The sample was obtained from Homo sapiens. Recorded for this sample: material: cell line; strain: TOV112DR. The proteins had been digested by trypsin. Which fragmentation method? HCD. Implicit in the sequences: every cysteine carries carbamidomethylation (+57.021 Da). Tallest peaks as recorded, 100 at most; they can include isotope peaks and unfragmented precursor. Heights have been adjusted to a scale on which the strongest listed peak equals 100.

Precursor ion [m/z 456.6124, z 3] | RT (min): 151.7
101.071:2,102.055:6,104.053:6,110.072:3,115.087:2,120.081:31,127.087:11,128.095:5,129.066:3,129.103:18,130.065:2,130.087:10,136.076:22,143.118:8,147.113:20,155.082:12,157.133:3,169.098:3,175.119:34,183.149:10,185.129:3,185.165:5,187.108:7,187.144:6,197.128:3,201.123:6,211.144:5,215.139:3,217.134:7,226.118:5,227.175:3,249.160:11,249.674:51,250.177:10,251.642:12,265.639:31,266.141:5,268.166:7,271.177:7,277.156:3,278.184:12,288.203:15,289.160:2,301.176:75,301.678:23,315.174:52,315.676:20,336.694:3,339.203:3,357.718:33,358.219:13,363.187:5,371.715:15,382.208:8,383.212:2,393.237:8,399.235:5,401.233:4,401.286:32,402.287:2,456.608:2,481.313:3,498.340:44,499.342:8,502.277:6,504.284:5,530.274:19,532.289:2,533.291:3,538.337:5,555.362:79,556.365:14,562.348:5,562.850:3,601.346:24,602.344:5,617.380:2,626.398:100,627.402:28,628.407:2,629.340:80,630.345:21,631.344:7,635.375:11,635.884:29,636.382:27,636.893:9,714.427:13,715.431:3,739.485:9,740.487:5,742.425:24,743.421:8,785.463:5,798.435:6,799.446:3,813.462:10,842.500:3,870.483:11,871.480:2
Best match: PFREVIAGPLLR
Match probability: 99%
Modifications: none; Precursor error: +5.0 ppm; Intensity explained: 72%; Bond coverage: 11 of 11; Measured neutral mass: 1366.815 Da; Order not fixed by the main ion series: none
Ions assigned: 101.071 (int. AG-CO) | 102.055 (Imm-E) | 120.081 (Imm-F) | 127.087 (int. GP-CO) | 129.066 (int. AG) | 155.082 (int. GP) | 157.133 (int. IA-CO) | 175.119 (y1) | 183.149 (int. PL-CO) | 185.129 (int. IA) | 211.144 (int. PL) | 217.134 (a2) | 226.118 (int. AGP) | 227.175 (int. LL) | 249.674 (y4 2+) | 250.177 (y4 2+ isotope) | 265.639 (b4 2+) | 266.141 (b4 2+ isotope) | 268.166 (int. GPL) | 271.177 (y2-NH3) | 278.184 (y5 2+) | 288.203 (y2) | 315.174 (b5 2+) | 315.676 (b5 2+ isotope) | 339.203 (int. IAGP) | 371.715 (b6 2+) | 401.233 (b3) | 401.286 (y3) | 402.287 (y3 isotope) | 456.608 (parent 3+) | 481.313 (y4-NH3) | 498.340 (y4) | 499.342 (y4 isotope) | 502.277 (a4) | 530.274 (b4) | 532.289 (int. FREV) | 538.337 (y5-NH3) | 555.362 (y5) | 556.365 (y5 isotope) | 562.348 (y10 2+) | 562.850 (y10 2+ isotope) | 601.346 (a5) | 602.344 (a5 isotope) | 626.398 (y6) | 627.402 (y6 isotope) | 628.407 (y6 2nd isotope) | 629.340 (b5) | 630.345 (b5 isotope) | 631.344 (b5 2nd isotope) | 635.884 (y11 2+) | 636.382 (y11 2+ isotope) | 714.427 (a6) | 715.431 (a6 isotope) | 739.485 (y7) | 740.487 (y7 isotope) | 742.425 (b6) | 785.463 (a7) | 813.462 (b7) | 870.483 (b8) | 871.480 (b8 isotope)